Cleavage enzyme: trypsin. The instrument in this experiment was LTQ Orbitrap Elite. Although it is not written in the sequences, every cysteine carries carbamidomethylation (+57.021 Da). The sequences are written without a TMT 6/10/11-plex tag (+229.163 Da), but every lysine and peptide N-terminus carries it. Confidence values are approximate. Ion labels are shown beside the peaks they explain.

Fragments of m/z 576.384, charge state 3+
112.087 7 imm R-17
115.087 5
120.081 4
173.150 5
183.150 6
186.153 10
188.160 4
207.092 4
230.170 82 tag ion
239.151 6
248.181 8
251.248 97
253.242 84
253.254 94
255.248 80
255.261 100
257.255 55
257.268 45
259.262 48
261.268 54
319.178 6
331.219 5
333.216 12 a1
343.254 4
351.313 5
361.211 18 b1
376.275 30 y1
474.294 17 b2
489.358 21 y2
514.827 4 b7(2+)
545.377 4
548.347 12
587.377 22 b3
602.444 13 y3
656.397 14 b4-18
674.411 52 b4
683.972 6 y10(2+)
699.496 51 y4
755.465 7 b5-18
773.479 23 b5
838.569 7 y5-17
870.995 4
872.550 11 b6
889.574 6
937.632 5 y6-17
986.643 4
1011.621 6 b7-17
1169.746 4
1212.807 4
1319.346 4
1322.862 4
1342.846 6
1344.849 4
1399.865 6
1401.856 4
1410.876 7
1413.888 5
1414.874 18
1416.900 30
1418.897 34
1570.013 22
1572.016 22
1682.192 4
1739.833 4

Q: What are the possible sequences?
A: MLLSVVRPLIK (prob. 0.99)